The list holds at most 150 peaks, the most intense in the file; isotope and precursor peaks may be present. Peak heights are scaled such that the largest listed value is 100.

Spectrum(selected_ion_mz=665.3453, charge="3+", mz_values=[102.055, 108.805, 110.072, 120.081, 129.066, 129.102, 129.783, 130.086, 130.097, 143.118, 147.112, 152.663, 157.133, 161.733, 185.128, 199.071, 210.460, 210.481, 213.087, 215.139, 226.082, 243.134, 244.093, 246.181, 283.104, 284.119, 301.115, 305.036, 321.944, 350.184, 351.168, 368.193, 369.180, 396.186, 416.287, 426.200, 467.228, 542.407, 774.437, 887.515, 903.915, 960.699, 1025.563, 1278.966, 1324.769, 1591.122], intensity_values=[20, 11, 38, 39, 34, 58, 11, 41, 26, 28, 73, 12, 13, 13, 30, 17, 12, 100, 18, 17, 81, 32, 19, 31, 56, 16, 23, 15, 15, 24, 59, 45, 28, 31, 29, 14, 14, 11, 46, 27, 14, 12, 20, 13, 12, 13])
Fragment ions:
mz,ion
147.112,y1
246.181,y2
416.287,y4
774.437,y7
887.515,y8
244.093,b2
301.115,b3
129.102,y1-18
130.086,y1-17
226.082,b2-18
283.104,b3-18
396.186,b4-18
467.228,b5-18
102.055,a1
157.133,LA-28 internal
185.128,LA internal
215.139,LT internal
243.134,LE internal
110.072,immonium H
Matches:
- ENGLALEENHLTQEGLVK	probable
PTMs: none
Precursor mass error: +1.2 ppm
Protein: Energy-coupling factor transporter ATP-binding protein EcfA1 (ecfA, P40735)
Position in protein: 255-272

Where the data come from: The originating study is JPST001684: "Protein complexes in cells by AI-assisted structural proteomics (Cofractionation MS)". Organism of origin: Bacillus subtilis subsp. subtilis str. 168. Sample conditions: strain: 168. Enzyme used for proteolysis: trypsin. MS instrument: Q Exactive.